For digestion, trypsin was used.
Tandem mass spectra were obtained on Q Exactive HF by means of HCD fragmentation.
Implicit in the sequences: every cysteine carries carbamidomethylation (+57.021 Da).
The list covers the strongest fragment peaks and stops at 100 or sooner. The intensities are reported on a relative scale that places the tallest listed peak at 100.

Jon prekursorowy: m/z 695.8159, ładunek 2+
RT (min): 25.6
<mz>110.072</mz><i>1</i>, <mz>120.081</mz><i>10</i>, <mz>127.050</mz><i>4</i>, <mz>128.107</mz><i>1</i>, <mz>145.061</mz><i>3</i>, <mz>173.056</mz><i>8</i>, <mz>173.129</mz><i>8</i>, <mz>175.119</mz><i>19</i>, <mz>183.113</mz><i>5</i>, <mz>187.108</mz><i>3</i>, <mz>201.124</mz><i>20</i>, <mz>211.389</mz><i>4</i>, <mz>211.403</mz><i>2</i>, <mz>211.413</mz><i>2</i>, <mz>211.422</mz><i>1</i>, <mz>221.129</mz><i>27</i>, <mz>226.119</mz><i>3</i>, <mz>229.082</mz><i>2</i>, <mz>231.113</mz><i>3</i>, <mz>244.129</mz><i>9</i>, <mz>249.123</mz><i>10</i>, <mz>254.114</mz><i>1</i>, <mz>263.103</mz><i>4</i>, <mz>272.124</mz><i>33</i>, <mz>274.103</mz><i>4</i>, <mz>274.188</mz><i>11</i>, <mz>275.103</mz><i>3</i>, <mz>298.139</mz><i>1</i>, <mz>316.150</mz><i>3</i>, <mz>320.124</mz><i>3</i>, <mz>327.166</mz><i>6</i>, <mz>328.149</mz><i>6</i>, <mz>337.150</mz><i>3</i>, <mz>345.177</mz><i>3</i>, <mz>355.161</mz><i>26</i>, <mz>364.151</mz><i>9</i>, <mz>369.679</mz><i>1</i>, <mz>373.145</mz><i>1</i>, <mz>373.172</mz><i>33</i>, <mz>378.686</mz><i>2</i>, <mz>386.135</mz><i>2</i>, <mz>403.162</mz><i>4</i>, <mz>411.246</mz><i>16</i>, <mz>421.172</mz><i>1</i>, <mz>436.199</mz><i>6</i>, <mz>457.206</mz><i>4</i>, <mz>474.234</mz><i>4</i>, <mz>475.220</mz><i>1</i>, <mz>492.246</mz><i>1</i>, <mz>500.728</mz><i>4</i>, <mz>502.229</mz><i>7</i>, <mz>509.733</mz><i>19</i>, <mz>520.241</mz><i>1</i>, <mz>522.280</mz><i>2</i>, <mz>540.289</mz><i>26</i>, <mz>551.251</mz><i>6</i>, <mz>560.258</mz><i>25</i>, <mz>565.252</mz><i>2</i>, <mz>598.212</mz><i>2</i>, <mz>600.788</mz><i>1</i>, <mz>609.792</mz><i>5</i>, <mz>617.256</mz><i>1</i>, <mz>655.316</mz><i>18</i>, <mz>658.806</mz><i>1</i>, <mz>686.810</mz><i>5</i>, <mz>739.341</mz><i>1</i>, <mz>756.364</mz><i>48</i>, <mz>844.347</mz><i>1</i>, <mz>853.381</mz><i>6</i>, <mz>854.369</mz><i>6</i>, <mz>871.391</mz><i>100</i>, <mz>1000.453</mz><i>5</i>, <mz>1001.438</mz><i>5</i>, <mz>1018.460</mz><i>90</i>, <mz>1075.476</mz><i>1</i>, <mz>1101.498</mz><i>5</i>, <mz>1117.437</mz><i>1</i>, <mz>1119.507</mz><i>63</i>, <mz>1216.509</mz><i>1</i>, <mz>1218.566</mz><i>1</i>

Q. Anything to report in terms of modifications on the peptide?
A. Negative.

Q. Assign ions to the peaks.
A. 175.12 y1 +R | 274.19 y2 +V | 411.25 y3 +H | 540.29 y4 +E | 655.32 y5 +D | 756.36 y6 +T | 378.69 y6(2+) | 871.39 y7 +D | 436.20 y7(2+) | 1018.46 y8 +F | 509.73 y8(2+) | 1119.51 y9 +T | 560.26 y9(2+) | 1218.57 y10 +V | 609.79 y10(2+) | 173.06 b2 +GD | 272.12 b3 +V | 373.17 b4 +T | 520.24 b5 +F | 1117.44 b10 | 1216.51 b11 +V | 522.28 y4-18 | 739.34 y6-17 | 369.68 y6-18(2+) | 853.38 y7-18 | 854.37 y7-17 | 1000.45 y8-18 | 1001.44 y8-17 | 500.73 y8-18(2+) | 1101.50 y9-18 | 551.25 y9-18(2+) | 600.79 y10-18(2+) | 254.11 b3-18 | 355.16 b4-18 | 502.23 b5-18 | 617.26 b6-18 | 145.06 a2 | 244.13 a3 | 345.18 a4 | 492.25 a5 | 686.81 precursor-18(2+) | 173.13 internal-VT-28 | 183.11 internal-VT-18 | 201.12 internal-VT | 221.13 internal-TF-28 | 231.11 internal-TF-18 | 249.12 internal-TF | 263.10 internal-FD | 298.14 internal-DVT-18 | 316.15 internal-DVT | 364.15 internal-TFD | 110.07 imm. H | 120.08 imm. F

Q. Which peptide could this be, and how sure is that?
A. GDVTFDTDEHVR (confident)

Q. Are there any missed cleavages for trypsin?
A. Zero.